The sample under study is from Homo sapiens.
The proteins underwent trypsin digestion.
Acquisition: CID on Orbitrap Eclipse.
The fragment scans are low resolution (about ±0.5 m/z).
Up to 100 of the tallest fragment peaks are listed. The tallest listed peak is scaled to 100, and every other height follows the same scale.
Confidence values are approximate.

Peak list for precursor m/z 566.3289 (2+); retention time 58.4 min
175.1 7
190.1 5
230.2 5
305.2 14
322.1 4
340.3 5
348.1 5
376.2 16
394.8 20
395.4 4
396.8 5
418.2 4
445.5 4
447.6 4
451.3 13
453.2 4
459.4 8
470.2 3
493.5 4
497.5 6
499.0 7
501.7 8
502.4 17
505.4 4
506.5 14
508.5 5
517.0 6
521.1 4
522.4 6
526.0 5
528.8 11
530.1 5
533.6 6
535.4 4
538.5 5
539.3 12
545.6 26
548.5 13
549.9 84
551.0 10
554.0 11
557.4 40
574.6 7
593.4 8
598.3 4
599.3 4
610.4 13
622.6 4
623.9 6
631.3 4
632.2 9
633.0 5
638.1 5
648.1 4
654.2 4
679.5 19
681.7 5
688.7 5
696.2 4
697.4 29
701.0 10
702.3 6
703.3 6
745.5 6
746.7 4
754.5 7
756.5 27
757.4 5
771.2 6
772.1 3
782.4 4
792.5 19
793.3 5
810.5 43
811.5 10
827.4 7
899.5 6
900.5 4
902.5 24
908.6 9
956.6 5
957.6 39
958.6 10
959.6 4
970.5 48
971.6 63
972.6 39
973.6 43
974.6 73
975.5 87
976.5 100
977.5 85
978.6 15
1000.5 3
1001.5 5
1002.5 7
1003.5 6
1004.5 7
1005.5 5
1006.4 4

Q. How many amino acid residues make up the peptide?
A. A total of 7 residues.

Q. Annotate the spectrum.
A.
810.5	b5
557.4	precursor-H2O 2+
957.6	b6
697.4	b4
756.5	y6
792.5	b5-H2O
376.2	b1
305.2	y2-NH3
610.4	b3
539.3	b2
958.6	b6 isotope
811.5	b5 isotope
593.4	y5
175.1	y1
757.4	y6 isotope
793.3	b5-H2O isotope
322.1	y2
418.2	y3-NH3

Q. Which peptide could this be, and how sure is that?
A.
#1 (+304.21)-AYASLFR 95%